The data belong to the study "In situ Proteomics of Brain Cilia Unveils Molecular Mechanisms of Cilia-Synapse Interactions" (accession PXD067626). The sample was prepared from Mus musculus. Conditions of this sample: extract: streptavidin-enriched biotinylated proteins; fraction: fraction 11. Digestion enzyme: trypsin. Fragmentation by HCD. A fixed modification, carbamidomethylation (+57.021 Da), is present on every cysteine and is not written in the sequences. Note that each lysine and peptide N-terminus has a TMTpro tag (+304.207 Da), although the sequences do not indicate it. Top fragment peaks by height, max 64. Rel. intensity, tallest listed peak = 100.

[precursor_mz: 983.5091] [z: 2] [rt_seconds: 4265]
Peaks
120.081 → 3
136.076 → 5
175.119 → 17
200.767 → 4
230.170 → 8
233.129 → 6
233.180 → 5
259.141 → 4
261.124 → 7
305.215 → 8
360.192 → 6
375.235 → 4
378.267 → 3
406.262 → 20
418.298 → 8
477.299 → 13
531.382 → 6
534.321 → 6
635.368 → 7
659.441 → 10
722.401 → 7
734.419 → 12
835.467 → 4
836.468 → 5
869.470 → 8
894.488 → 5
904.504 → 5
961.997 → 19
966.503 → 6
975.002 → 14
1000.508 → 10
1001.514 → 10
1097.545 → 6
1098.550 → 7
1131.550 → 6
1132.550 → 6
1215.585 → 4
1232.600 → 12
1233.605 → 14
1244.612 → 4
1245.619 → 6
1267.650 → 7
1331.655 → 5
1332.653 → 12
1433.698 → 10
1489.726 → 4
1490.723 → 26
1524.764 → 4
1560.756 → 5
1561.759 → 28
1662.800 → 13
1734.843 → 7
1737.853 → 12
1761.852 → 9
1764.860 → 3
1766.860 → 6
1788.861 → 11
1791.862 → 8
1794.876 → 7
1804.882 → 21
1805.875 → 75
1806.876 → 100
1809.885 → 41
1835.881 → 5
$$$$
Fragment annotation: y1 +R at 175.119, y3 +VT at 375.235, y6 +PYV at 734.419, y7 +T at 835.467, y8 +M at 966.503, y9 +M at 1097.545, y10 +F at 1244.612, y11 +S at 1331.655, y13 +GT at 1489.726, y14 +A at 1560.756, b1 +T at 406.262, b2 +A at 477.299, b3 +G at 534.321, b4 +T at 635.368, b5 +S at 722.401, b6 +F at 869.470, b7 +M at 1000.508, b8 +M at 1131.550, b9 +T at 1232.600, y2-NH3 at 259.141, a1 at 378.267, prec-NH3(2+) at 975.002, PYV internal at 360.192, imm(F) at 120.081, imm(Y) at 136.076, intact tag at 305.215, y7+i at 836.468, b7+i at 1001.514, y9+i at 1098.550, b8+i at 1132.550, b9+i at 1233.605, y10+i at 1245.619
Peptide: TAGTSFMMTPYVVTR
How sure: 99%
Elemental formula: C81[13C]7H141N19[15N]2O25S2 | Theoretical neutral mass: 1965.0024 Da | Explained intensity: 34% | Cleavages seen: 11 of 14 | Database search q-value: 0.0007 | Residues whose order the peaks leave open: P10-V12, V13-T14